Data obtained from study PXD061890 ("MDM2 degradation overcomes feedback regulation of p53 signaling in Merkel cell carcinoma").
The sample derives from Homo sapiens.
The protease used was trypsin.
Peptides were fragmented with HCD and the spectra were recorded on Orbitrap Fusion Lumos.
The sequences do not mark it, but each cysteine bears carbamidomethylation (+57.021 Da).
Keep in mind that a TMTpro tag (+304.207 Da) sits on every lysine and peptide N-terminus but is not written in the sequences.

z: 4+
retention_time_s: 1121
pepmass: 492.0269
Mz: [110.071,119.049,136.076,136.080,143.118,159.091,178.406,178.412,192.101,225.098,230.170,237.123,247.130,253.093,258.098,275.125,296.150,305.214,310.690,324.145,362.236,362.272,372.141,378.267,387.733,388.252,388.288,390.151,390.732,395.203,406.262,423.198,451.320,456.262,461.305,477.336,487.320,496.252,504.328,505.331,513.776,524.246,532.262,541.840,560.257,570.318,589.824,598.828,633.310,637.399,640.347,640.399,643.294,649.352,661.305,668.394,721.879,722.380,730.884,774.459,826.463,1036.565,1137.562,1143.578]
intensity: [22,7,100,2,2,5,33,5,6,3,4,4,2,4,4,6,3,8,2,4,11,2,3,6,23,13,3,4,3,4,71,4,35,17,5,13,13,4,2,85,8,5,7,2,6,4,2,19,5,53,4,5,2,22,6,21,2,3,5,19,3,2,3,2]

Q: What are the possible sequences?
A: TVYTGIDHHWK
Confidence: 99%

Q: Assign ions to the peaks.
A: 110.07 [H immonium], 136.08 [Y immonium], 159.09 [W immonium], 225.10 [int. DH-CO], 247.13 [int. HH-CO], 253.09 [int. DH], 275.13 [int. HH], 296.15 [int. HW-CO], 305.21 [tag ion], 310.69 [y2-NH3 2+], 324.15 [int. HW], 378.27 [a1], 387.73 [y3 2+], 390.15 [int. DHH], 406.26 [b1], 423.20 [int. GIDH], 451.32 [y1], 456.26 [y4 2+], 477.34 [a2], 487.32 [b2-H2O], 505.33 [b2], 513.78 [y5 2+], 570.32 [y6 2+], 589.82 [y7-H2O 2+], 598.83 [y7 2+], 637.40 [y2], 640.35 [y8-H2O 2+], 640.40 [a3], 649.35 [y8 2+], 668.39 [b3], 721.88 [y9-H2O 2+], 722.38 [y9-H2O 2+ isotope], 730.88 [y9 2+], 774.46 [y3], 826.46 [b5], 1036.57 [b7-H2O]

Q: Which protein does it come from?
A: DDB1- and CUL4-associated factor 13 (DCAF13, Q9NV06), residues 157 to 167.

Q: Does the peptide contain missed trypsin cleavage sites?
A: None were missed.